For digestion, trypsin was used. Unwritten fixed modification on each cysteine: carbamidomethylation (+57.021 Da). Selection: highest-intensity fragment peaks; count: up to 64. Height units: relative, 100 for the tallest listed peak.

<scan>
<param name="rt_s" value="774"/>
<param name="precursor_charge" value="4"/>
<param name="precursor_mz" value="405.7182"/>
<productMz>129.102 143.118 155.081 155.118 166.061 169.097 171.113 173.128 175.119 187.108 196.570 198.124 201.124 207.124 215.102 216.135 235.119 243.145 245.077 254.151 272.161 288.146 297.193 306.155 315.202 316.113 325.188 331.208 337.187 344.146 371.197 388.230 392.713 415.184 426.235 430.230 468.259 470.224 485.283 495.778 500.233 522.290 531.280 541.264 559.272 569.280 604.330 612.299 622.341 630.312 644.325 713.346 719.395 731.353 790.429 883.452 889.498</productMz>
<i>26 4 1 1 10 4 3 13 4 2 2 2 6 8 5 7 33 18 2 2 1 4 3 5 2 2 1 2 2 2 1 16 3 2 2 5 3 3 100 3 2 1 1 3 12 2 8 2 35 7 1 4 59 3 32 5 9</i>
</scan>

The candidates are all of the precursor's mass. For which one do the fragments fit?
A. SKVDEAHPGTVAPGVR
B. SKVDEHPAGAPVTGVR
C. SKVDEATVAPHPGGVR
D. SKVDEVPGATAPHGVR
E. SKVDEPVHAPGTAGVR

SKVDEATVAPHPGGVR (C). b and y ions matched in the spectrum: 8 for A, 6 for B, 16 for C, 8 for D and 6 for E.

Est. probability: 99%
Peaks accounted for: y5 485.283, y7 719.395, y6 622.341, PH internal 235.119, y8 790.429, y5 2+ 243.145, y4 388.230, TV-CO internal 173.128, b5 559.272, y9 889.498, PH-CO internal 207.124, b6 630.312, b2 216.135, TV internal 201.124, VD internal 215.102, b9-H2O 883.452, APH internal 306.155, b4 430.230, y1 175.119, b7-H2O 713.346, AP internal 169.097, VA-CO internal 143.118, y5-NH3 468.259, b3-H2O 297.193, b7 731.353, b5-H2O 541.264, y10 2+ 495.778, VA internal 171.113, ATV-H2O internal 254.151, b3 315.202, b6-H2O 612.299, DE internal 245.077, VDEA internal 415.184, b2-H2O 198.124, DEA internal 316.113, VDE internal 344.146, VD-CO internal 187.108, y3 331.208, y13-H2O 2+ 644.325, a5 531.280, ATV internal 272.161, PG internal 155.081, y11-H2O 2+ 522.290